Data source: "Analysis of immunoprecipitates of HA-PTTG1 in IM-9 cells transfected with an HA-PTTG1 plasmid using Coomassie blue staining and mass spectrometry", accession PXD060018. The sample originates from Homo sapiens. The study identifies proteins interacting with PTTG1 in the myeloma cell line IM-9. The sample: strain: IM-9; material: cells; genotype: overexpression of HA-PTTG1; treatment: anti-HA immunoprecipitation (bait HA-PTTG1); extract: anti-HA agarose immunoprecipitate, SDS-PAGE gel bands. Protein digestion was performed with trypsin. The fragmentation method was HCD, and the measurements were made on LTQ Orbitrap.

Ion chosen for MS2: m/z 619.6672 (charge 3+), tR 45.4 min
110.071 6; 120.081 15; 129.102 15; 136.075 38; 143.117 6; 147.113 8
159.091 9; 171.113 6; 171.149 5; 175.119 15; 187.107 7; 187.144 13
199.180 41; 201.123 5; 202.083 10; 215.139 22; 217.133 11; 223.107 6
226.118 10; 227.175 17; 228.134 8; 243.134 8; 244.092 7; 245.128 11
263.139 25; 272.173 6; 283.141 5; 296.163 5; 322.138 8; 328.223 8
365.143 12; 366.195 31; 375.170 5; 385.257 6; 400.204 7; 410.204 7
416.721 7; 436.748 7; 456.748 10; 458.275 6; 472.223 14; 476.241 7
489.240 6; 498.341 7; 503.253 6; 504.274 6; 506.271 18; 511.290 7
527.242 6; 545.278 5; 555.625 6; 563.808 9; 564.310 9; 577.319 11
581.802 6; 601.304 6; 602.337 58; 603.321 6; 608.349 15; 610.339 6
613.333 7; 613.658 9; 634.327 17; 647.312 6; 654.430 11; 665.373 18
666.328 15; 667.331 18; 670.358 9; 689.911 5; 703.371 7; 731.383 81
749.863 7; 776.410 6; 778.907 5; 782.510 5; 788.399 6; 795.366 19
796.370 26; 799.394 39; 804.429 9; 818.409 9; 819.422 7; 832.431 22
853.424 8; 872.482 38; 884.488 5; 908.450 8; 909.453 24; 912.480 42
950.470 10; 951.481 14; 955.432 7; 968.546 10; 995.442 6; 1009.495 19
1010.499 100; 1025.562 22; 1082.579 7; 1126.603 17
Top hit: RPVTSEELLTPGAPYAR
Reliability: firm
Modified residues: none
Elemental formula: C82H133N23O26
Calculated monoisotopic mass: 1855.9792 Da
Share of listed intensity explained: 33%
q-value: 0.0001
From protein: DEP domain-containing mTOR-interacting protein (DEPTOR, Q8TB45)
Location: 312-328
Species: Homo sapiens
Marked peaks: immonium Y = 136.075, y1 = 175.119, int(PGA) = 226.118, y4-NH3²⁺ = 245.128, int(LLT) = 328.223, y7²⁺ = 366.195, b7²⁺ = 400.204, y8²⁺ = 416.721, b8²⁺ = 456.748, y4-NH3 = 489.240, b9-H2O²⁺ = 504.274, y4 = 506.271, b10²⁺ = 563.808, b10²⁺ M+1 = 564.310, p-H2O³⁺ = 613.658, y6 = 634.327, b6 = 670.358, y7 = 731.383, b7 = 799.394, y8 = 832.431, a8 = 884.488, b8 = 912.480, b9 = 1025.562, b10 = 1126.603